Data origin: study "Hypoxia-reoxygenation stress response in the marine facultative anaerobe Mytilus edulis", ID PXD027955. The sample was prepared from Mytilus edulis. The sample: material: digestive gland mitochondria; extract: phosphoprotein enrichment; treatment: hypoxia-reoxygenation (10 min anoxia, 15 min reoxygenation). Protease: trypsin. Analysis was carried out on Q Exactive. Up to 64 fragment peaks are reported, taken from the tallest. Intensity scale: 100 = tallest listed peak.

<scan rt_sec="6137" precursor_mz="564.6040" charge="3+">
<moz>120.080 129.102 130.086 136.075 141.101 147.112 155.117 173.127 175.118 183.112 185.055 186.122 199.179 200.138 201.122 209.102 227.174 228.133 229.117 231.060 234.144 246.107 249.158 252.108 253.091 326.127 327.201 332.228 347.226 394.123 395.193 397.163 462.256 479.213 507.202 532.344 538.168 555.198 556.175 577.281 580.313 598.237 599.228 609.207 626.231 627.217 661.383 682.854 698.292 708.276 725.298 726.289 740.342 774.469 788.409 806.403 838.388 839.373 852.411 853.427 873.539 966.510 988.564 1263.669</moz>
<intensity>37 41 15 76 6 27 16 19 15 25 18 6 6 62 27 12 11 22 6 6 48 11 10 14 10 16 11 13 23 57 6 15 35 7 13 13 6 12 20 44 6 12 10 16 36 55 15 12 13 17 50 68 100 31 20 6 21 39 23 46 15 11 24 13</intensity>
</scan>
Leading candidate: DN[Deamidated]GMHAVIIYDDLSK
Estimated confidence: 98%
Alternative assignments: -
Calculated monoisotopic mass: 1690.7872 Da | Error: +1.7 ppm | Bond coverage: 11 of 14 | Neutral mass: 1690.790 Da
Explained peaks:
| m/z | ion |
|---|---|
| 147.112 | y1 |
| 234.144 | y2 |
| 347.226 | y3 |
| 462.256 | y4 |
| 577.281 | y5 |
| 740.342 | y6 |
| 853.427 | y7 |
| 966.510 | y8 |
| 231.060 | b2 |
| 556.175 | b5 |
| 627.217 | b6 |
| 726.289 | b7 |
| 839.373 | b8 |
| 129.102 | y1-18 |
| 130.086 | y1-17 |
| 538.168 | b5-18 |
| 609.207 | b6-18 |
| 708.276 | b7-18 |
| 698.292 | a7 |
| 173.127 | int LS-28 |
| 183.112 | int LS-18 |
| 199.179 | int II-28 |
| 201.122 | int LS |
| 209.102 | int HA |
| 227.174 | int II |
| 229.117 | int DL |
| 326.127 | int GMH |
| 394.123 | int YDD |
| 397.163 | int GMHA |
| 136.075 | immonium Y |